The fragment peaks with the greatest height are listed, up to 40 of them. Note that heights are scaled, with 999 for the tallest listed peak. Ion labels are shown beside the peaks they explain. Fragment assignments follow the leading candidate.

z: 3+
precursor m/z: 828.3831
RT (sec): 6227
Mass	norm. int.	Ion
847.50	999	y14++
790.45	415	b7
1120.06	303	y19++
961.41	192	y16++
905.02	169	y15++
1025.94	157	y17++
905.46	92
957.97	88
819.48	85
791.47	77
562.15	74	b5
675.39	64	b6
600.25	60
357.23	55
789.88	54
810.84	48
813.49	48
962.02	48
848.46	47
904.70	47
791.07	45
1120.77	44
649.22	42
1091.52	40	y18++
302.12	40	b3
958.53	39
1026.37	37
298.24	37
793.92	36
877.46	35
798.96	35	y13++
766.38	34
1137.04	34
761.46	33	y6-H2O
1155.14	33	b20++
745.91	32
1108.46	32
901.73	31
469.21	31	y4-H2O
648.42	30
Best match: LMGMELDPPFESDLEYEKPSR (prob. 90%)
Mods: none
Mass error: -4.9 ppm
Matched intensity: 67%
Source protein: G protein-coupled receptor kinase (AB1Y20_007147, A0AB34IWA1)
Species: Prymnesium parvum
Precursor neutral mass: 2482.127 Da
Order not fixed by the main ion series: L1-M2, P9-S20

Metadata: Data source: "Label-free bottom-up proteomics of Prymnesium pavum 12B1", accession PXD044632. Sampled organism(s): Prymnesium parvum. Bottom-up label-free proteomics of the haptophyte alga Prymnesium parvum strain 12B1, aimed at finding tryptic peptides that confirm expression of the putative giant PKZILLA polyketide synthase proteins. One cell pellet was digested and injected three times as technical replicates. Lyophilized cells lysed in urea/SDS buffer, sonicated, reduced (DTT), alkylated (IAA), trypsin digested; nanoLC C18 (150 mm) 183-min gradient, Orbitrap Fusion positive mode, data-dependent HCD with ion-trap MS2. Conditions of this sample: strain: 12B1; material: lyophilized cell pellet; extract: tryptic peptides (urea/SDS lysate). Cleavage enzyme: trypsin. Fragmentation by CID; spectra measured on Orbitrap Fusion. Expect fragment mass errors of up to 0.5 m/z.